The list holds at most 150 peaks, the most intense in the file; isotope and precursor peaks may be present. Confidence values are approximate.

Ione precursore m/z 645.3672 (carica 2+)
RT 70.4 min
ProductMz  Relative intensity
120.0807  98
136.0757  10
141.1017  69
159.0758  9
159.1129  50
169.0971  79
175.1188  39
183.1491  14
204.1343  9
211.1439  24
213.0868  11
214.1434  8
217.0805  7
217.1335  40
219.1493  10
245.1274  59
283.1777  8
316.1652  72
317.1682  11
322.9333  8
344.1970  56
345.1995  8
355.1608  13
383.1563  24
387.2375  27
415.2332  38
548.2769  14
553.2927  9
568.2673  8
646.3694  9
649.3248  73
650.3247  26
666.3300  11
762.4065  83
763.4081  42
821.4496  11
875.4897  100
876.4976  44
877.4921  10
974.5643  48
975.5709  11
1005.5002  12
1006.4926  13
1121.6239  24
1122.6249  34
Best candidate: APFVLLTSNATR
Estimated probability: 99%
Elemental formula: C58H96N16O17
Calculated monoisotopic mass: 1288.7139 Da
Error: +4.6 ppm
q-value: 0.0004
Order taken from the database: A1-P2, S8-T11
Matched peaks:
- 175.1188: y1
- 548.2769: y5
- 649.3248: y6
- 762.4065: y7
- 875.4897: y8
- 974.5643: y9
- 1121.6239: y10
- 169.0971: b2
- 316.1652: b3
- 415.2332: b4
- 141.1017: a2
- 387.2375: a4
- 217.1335: internal PF-CO
- 245.1274: internal PF
- 344.1970: internal PFV
- 120.0807: Imm-F
- 317.1682: b3 13C
- 345.1995: internal PFV 13C
- 650.3247: y6 13C
- 763.4081: y7 13C
- 876.4976: y8 13C
- 975.5709: y9 13C

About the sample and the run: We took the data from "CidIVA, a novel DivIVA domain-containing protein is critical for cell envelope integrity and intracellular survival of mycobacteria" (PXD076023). Recorded for this sample: organism: Mycobacterium smegmatis; material: cell lysate immunoprecipitate; treatment: anti-FLAG pull-down; time: 12 h growth. enzyme=trypsin. Instrument: orbitrap (fragmentation by HCD).